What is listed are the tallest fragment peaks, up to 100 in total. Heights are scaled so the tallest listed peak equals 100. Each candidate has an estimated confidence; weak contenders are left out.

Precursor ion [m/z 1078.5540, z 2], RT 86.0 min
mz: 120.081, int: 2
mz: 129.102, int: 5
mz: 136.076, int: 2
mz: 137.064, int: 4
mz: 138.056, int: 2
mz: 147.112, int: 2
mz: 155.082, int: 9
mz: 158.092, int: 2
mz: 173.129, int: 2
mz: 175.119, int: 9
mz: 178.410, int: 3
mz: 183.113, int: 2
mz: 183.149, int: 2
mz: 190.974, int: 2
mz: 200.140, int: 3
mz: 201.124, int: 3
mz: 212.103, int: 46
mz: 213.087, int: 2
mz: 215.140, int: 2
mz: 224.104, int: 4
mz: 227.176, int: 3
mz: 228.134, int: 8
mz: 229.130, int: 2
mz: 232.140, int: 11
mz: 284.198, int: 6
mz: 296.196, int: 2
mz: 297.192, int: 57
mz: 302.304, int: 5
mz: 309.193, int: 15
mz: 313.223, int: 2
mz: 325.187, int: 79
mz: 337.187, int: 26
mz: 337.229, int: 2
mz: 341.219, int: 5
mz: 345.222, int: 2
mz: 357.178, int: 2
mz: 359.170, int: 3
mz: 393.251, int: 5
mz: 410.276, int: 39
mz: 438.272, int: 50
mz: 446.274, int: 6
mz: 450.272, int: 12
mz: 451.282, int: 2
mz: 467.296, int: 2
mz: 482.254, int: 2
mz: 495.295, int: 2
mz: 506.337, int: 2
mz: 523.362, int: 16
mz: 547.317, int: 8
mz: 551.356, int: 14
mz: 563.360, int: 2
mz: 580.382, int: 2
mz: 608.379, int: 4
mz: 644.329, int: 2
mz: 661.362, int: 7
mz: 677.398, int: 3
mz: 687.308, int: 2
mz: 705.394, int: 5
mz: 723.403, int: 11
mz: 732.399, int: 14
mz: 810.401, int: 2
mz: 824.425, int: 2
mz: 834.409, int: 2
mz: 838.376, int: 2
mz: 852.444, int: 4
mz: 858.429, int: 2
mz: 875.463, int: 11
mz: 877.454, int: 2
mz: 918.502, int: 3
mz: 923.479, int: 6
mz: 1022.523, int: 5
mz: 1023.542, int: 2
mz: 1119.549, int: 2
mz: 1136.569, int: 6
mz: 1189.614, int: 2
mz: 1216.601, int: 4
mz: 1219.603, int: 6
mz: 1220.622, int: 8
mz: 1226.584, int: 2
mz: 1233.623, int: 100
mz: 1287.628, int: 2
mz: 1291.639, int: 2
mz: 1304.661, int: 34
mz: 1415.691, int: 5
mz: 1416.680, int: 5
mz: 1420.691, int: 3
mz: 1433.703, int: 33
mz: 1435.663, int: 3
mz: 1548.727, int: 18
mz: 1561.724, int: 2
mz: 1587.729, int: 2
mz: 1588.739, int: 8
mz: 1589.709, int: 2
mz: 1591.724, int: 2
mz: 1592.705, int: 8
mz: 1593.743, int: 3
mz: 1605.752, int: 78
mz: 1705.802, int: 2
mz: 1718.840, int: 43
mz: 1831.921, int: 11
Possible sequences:
  PGGLLLGDEAPNFE(me)ANTTIGR [0.90]
Modified residues: methylation on E14
Elemental formula: C94H150N26O32
Calculated monoisotopic mass: 2155.0909 Da
Error: +1.2 ppm
Intensity explained: 81%
Bond coverage: 19 of 20
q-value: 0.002
Protein: Peroxiredoxin-6 (Prdx6, O08709)
Measured neutral mass: 2155.093 Da
Annotated peaks:
ion	m/z
imm(F)	120.081
b2	155.082
y1-NH3	158.092
y1	175.119
b3	212.103
TI internal	215.140
LL internal	227.176
GGL internal	228.134
y2	232.140
GLL internal	284.198
a4	297.192
b4	325.187
GGLL internal	341.219
y3	345.222
PNF internal	359.170
a5	410.276
b5	438.272
y4	446.274
a6	523.362
y5	547.317
b6	551.356
a7	580.382
b7	608.379
y6	661.362
PNFE(me)AN internal	687.308
b8-H2O	705.394
b8	723.403
y7	732.399
b9	852.444
y8-NH3	858.429
y8	875.463
b10	923.479
y9	1022.523
y10-NH3	1119.549
y10	1136.569
y11-NH3	1216.601
y11	1233.623
y12-NH3	1287.628
y12	1304.661
y13-H2O	1415.691
y13-NH3	1416.680
y13	1433.703
y14	1548.727
y15-H2O	1587.729
y15	1605.752
y16	1718.840
y17	1831.921

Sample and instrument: Material from Mus musculus was analysed. The sample: material: prostate; treatment: untreated; time: 8 weeks. The proteins underwent trypsin digestion. Fragmentation was carried out by HCD, with Q Exactive as the instrument.